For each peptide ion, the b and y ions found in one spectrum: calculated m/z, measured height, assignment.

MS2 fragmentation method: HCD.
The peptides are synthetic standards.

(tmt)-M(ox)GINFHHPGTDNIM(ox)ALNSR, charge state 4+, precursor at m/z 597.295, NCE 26
- (175.119 2) y1
- (245.143 2) y4²⁺
- (262.151 4) y2
- (280.661 1) y5²⁺
- (354.179 16) y6²⁺
- (376.194 18) y3
- (410.721 13) y7²⁺
- (473.244 3) b6²⁺
- (484.901 6) b11³⁺
- (489.278 26) y4
- (522.916 51) b12³⁺
- (541.774 12) b7²⁺
- (547.311 2) b3
- (560.315 75) y5
- (560.610 23) b13³⁺
- (590.300 2) b8²⁺
- (604.290 8) y11²⁺
- (609.622 27) b14³⁺
- (618.811 2) b9²⁺
- (633.301 6) b15³⁺
- (652.817 4) y12²⁺
- (707.350 51) y6
- (726.848 12) b11²⁺
- (783.870 100) b12²⁺
- (808.422 4) b5
- (820.435 2) y7
- (840.412 33) b13²⁺
- (913.929 2) b14²⁺
- (945.481 2) b6
- (949.448 2) b15²⁺
- (1082.540 3) b7

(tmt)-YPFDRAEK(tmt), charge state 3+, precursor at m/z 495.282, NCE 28
- (288.681 2) y3²⁺
- (366.732 100) y4²⁺
- (376.276 22) y1
- (393.234 31) b1
- (424.245 4) y5²⁺
- (454.745 31) b5²⁺
- (490.264 10) b6²⁺
- (505.318 23) y2
- (546.306 44) y7²⁺
- (576.355 26) y3
- (637.355 8) b3
- (752.382 31) b4

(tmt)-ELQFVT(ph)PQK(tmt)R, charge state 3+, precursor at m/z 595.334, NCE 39
- (175.119 15) y1
- (266.692 3) y2²⁺
- (330.721 1) y3²⁺
- (359.213 18) b1
- (379.248 100) y4²⁺
- (472.297 14) b2
- (600.355 40) b3
- (747.424 18) b4
- (846.492 4) b5

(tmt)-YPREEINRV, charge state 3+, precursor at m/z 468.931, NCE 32
- (118.086 8) y1
- (251.161 4) y4²⁺
- (274.187 5) y2
- (315.682 3) y5²⁺
- (323.697 52) b3²⁺
- (380.203 5) y6²⁺
- (388.230 54) y3
- (393.234 96) b1
- (452.740 100) b5²⁺
- (458.254 4) y7²⁺
- (490.286 4) b2
- (501.314 66) y4
- (506.780 38) y8²⁺
- (509.282 47) b6²⁺
- (566.303 58) b7²⁺
- (630.357 41) y5
- (759.400 35) y6

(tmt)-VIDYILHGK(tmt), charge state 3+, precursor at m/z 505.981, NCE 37
- (285.682 65) y3²⁺
- (329.239 9) b1
- (342.224 8) y4²⁺
- (376.276 13) y1
- (433.297 100) y2
- (442.323 6) b2
- (480.297 3) y6²⁺
- (557.350 68) b3
- (570.356 53) y3
- (594.353 1) y8²⁺
- (683.440 17) y4
- (720.413 80) b4
- (796.524 2) y5
- (833.497 47) b5
- (946.581 18) b6